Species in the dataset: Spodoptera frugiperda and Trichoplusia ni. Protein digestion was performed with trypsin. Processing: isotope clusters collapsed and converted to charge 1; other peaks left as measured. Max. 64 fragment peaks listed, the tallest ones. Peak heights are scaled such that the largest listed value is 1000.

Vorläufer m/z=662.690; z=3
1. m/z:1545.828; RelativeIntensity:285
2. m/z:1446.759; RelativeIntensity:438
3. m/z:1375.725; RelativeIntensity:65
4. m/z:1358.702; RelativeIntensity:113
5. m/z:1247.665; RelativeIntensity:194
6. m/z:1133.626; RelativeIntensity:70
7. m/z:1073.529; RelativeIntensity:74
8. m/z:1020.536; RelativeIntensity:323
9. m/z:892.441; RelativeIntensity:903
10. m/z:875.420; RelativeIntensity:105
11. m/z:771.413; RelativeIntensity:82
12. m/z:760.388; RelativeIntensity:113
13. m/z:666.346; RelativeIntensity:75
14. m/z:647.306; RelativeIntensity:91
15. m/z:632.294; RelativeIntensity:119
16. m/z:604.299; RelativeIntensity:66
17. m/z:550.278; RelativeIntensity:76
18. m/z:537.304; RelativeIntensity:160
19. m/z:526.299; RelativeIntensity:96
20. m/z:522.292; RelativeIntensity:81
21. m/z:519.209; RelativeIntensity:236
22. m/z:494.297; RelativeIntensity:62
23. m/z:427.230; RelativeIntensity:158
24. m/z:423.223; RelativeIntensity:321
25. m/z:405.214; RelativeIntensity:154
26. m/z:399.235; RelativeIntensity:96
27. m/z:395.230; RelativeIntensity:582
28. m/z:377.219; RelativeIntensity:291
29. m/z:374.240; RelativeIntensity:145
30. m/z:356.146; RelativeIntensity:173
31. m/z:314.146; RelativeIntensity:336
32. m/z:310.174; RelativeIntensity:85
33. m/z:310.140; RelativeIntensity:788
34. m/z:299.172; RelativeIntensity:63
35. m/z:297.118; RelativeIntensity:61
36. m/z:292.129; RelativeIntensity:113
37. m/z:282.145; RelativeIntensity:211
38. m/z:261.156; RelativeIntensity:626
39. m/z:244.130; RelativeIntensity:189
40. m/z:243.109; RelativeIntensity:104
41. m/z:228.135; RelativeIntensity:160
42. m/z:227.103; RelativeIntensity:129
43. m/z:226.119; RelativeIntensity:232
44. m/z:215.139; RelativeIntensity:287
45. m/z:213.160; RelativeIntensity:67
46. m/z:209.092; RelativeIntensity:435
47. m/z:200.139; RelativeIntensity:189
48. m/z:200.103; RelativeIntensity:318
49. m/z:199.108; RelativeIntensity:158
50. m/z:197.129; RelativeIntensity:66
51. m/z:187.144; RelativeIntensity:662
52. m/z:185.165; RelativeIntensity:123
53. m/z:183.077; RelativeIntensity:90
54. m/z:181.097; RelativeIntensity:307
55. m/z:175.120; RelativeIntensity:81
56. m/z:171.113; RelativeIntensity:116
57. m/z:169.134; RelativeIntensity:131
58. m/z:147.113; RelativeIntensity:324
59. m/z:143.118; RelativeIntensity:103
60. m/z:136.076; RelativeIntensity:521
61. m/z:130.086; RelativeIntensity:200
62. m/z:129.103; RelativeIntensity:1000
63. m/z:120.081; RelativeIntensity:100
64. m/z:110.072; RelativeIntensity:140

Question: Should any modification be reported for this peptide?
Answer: No, none to report.

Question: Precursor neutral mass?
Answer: 1985.048 Da, i.e. (m/z − 1.00728) × 3.

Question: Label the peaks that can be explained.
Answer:
- 147.113: y1
- 261.156: y2
- 374.240: y3
- 537.304: y4
- 666.346: y5
- 892.441: y7
- 1020.536: y8
- 1133.626: y9
- 1247.665: y10
- 1375.725: y11
- 1446.759: y12
- 1545.828: y13
- 227.103: b2
- 129.103: y1-H2O
- 130.086: y1-NH3
- 244.130: y2-NH3
- 875.420: y7-NH3
- 1358.702: y11-NH3
- 209.092: b2-H2O
- 310.140: b3-H2O
- 423.223: b4-H2O
- 522.292: b5-H2O
- 199.108: a2
- 143.118: int. VA-CO
- 171.113: int. VA
- 185.165: int. LV-CO
- 187.144: int. TL-CO
- 197.129: int. TL-H2O
- 200.103: int. AQ
- 200.139: int. NL-CO
- 213.160: int. LV
- 215.139: int. TL
- 228.135: int. NL
- 243.109: int. QN
- 299.172: int. VAQ
- 314.146: int. AQN
- 356.146: int. PEE
- 427.230: int. AQNL
- 519.209: int. PEEY
- 632.294: int. PEEYI
- 136.076: immonium Y

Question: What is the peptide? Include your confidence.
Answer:
#1 EPTLVAQNLKPEEYINK	firm

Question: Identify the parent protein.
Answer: phytanoyl-CoA dioxygenase (LOC118279186, A0A9R0DVI8, Spodoptera frugiperda), residues 77 to 93.

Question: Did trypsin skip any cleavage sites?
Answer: It has none.